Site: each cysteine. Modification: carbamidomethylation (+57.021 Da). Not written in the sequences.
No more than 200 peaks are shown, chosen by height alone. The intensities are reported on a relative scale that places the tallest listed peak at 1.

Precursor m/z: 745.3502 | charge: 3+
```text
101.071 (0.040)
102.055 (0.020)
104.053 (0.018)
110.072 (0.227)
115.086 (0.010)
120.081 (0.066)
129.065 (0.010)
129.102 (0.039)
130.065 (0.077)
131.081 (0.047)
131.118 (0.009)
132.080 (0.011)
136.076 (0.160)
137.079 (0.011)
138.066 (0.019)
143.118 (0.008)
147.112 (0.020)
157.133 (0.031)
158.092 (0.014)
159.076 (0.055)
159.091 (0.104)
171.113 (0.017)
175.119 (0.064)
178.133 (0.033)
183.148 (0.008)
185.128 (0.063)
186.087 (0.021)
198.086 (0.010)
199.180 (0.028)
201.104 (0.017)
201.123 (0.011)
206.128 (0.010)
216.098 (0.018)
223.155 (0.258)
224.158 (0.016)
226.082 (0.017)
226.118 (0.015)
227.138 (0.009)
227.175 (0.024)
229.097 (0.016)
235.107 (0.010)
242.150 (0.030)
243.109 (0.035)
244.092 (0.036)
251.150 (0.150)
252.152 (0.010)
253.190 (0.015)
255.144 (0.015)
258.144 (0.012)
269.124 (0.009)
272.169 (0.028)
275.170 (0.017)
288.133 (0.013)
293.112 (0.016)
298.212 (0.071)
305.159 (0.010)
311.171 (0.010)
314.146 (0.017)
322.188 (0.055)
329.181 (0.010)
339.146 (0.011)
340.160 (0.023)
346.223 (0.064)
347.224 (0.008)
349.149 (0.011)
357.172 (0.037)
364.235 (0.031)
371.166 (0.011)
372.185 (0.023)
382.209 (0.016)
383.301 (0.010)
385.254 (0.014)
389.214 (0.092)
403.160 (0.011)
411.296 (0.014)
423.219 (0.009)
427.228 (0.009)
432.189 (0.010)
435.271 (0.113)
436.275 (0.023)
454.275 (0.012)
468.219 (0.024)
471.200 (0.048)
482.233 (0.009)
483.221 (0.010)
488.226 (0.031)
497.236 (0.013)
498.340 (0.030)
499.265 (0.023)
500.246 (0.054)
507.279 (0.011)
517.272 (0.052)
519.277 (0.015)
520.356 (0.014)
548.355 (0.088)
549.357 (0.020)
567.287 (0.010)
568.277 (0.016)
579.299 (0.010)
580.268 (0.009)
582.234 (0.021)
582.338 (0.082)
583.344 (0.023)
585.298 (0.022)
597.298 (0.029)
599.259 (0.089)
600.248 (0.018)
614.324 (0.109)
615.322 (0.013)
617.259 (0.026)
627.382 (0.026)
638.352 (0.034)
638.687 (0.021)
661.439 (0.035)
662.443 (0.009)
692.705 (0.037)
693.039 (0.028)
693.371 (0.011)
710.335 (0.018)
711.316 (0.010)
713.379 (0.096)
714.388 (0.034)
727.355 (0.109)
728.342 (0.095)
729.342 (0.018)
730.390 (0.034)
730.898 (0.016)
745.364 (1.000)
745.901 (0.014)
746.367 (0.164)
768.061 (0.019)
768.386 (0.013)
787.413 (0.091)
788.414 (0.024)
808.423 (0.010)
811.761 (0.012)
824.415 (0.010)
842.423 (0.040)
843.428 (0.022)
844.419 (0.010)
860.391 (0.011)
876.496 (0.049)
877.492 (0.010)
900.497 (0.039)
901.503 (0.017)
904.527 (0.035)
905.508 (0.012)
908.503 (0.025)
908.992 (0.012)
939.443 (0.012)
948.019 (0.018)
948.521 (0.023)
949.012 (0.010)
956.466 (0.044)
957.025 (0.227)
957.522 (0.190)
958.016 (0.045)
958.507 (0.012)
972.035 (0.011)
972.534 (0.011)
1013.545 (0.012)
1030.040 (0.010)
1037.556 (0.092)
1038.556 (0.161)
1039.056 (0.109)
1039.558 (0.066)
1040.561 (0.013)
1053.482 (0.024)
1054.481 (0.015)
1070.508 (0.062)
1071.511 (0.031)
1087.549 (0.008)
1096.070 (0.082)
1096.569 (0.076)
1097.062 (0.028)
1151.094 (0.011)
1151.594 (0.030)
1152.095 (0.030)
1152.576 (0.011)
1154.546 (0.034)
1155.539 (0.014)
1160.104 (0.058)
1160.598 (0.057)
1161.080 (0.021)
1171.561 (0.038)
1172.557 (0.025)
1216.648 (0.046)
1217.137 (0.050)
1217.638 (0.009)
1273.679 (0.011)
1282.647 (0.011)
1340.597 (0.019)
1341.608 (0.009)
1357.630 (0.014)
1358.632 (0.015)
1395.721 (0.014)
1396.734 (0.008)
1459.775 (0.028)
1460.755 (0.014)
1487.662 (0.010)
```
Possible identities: {"SALGANAYEWTNNEMFLFR": "99%"}
Calculated mass: 2233.0262 Da | Backbone bonds with an ion: 13 of 18 | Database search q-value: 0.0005 | Protein's organism: Mus musculus | Residues the ladder does not order: S1-A2, L3-G4, A5-A7, Y8-E9
Fragment assignments: 175.12 (y1), 322.19 (y2), 435.27 (y3), 582.34 (y4), 713.38 (y5), 842.42 (y6), 956.47 (y7), 1070.51 (y8), 1171.56 (y9), 1357.63 (y10), 159.08 (b2), 329.18 (b4), 585.30 (b7), 158.09 (y1-NH3), 305.16 (y2-NH3), 824.42 (y6-H2O), 939.44 (y7-NH3), 1053.48 (y8-NH3), 1340.60 (y10-NH3), 311.17 (b4-H2O), 382.21 (b5-H2O), 497.24 (b6-NH3), 567.29 (b7-H2O), 568.28 (b7-NH3), 131.08 (a2), 242.15 (int ALG), 243.11 (int GAN), 314.15 (int GANA), 349.15 (int NAY), 102.06 (immonium E), 104.05 (immonium M), 120.08 (immonium F), 136.08 (immonium Y), 159.09 (immonium W), 137.08 (immonium Y isotope), 436.28 (y3 isotope), 583.34 (y4 isotope), 714.39 (y5 isotope), 843.43 (y6 isotope), 1054.48 (y8-NH3 isotope), 1071.51 (y8 isotope), 1172.56 (y9 isotope), 1341.61 (y10-NH3 isotope), 1358.63 (y10 isotope)
Likely also present: HILAILQDYPSLRPPIDHLCELLPR/4 at m/z 745.66, with 251.15 (b2), 272.17 (y2), 364.24 (b3), 385.25 (y3), 498.34 (y4), 548.36 (b5), 627.38 (y5), 661.44 (b6), 787.41 (y6), 900.50 (y7), 904.53 (b8), 1037.56 (y8), 1152.58 (y9), 1459.78 (y12)

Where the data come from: Biological source: Mus musculus. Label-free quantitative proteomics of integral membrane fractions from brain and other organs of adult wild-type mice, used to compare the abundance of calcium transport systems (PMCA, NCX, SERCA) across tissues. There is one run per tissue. The enzyme used for digestion was trypsin.